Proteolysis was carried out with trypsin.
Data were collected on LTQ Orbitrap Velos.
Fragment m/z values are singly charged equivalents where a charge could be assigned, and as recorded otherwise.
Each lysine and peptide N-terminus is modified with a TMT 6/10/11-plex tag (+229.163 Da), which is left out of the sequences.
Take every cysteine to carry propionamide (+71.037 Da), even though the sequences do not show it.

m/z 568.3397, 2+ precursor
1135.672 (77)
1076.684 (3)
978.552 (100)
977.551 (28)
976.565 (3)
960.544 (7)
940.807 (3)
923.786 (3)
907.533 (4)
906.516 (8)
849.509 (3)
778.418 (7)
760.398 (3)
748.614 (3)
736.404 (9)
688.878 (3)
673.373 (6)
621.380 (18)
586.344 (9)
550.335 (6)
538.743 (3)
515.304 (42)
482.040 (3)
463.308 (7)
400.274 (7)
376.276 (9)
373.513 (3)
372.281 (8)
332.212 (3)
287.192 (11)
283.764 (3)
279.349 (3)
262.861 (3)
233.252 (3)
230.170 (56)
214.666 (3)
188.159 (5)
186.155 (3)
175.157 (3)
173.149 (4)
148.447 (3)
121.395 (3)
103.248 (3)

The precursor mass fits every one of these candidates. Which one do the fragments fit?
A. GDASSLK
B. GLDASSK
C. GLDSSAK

B fits best. A count of matched b and y ions gives 4 for A, 11 for B and 7 for C.

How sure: 99%
Identified fragments:
- prec, 1135.672
- tag ion, 230.170
- b3, 515.304
- y4, 621.380
- b1, 287.192
- b4, 586.344
- y5, 736.404
- y1, 376.276
- a2, 372.281
- b2, 400.274
- y2, 463.308
- y3, 550.335
- b5, 673.373
- b6, 760.398